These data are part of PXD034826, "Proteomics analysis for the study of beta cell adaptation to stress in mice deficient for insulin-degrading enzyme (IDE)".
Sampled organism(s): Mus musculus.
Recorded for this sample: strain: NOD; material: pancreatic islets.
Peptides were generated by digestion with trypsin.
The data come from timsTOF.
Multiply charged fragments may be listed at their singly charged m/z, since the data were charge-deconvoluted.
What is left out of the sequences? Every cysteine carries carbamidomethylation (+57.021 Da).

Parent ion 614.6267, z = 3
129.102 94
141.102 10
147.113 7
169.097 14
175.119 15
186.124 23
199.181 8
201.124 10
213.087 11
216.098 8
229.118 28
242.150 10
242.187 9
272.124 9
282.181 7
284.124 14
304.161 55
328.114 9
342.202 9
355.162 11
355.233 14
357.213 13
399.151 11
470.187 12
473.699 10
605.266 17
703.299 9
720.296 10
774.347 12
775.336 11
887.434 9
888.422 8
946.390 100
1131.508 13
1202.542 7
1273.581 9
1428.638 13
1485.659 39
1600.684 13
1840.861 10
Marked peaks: -
Best candidate: not identified